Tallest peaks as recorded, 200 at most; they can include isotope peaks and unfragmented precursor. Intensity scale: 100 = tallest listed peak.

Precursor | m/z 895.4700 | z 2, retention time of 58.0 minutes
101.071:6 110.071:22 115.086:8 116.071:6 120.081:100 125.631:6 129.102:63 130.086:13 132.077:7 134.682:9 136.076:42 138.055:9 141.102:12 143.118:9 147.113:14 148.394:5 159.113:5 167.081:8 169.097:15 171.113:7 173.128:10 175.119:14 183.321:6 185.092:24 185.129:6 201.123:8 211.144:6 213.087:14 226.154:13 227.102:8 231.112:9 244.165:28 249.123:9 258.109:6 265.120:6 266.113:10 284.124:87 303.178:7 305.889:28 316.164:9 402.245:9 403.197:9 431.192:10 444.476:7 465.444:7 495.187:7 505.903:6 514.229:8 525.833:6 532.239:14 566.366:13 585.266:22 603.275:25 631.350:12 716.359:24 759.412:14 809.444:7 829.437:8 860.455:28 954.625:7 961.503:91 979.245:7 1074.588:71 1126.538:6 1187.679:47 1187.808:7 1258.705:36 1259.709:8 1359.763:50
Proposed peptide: DPAFTALLTTQTQVQR (strong, 90%)
Mods: none | Chemical formula: C78H128N22O26 | Calculated mass: 1788.9370 Da | Precursor mass error: -6.5 ppm | Intensity explained: 65% | Order not fixed by the main ion series: D1-P2, T12-Q13
Fragment annotation: Imm-Q at 101.07, Imm-F at 120.08, int(PA-CO) at 141.10, int(PA) at 169.10, y1 at 175.12, a2 at 185.09, int(AL) at 185.13, b2 at 213.09, int(FT-H2O) at 231.11, int(FT) at 249.12, b3-H2O at 266.11, b3 at 284.12, y2 at 303.18, int(PAF) at 316.16, y3 at 402.25, a4 at 403.20, b4 at 431.19, b5-H2O at 514.23, b5 at 532.24, b6-H2O at 585.27, b6 at 603.28, y5 at 631.35, b7 at 716.36, y6 at 759.41, b8 at 829.44, y7 at 860.46, y8 at 961.50, y9 at 1074.59, y10 at 1187.68, y11 at 1258.71, y11 13C at 1259.71, y12 at 1359.76

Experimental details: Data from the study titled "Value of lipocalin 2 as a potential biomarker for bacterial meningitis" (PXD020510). Species of origin: Homo sapiens. Conditions of this sample: material: cerebrospinal fluid. The digesting enzyme was trypsin. Data were collected on Q Exactive HF.